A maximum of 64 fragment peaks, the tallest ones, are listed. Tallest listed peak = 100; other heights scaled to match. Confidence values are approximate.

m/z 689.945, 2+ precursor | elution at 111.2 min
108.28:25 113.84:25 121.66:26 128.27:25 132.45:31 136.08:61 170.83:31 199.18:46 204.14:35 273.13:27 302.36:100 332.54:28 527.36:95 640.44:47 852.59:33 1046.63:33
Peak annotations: 204.14 y(2) +GK; 527.36 y(5) +PLL; 640.44 y(6) +L; 852.59 y(8) +VL; 199.18 a(2)
Rank 1: LLNWVLLPLLGK (confidence 90%)
Mods: none | Formula: C69H115N15O14 | Theoretical neutral mass: 1377.8748 Da | Share of listed intensity explained: 38% | Protein: Mitochondrial import protein 2 (MIM2, Q3E798) | Residues: 57-68 | Taxon: Saccharomyces cerevisiae | Measured neutral mass: 1377.875 Da | Stretches of unproven order: L1-W4, V5-L6, P8-L10, G11-K12

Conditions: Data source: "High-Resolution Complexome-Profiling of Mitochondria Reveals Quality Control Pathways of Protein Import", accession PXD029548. The sample material stems from Saccharomyces cerevisiae. Recorded for this sample: material: isolated mitochondria; extract: digitonin-solubilised protein complexes, blue native gel slice; fraction: gel slice 113. The digestion used trypsin. The mass spectrometer was Orbitrap Exploris 480.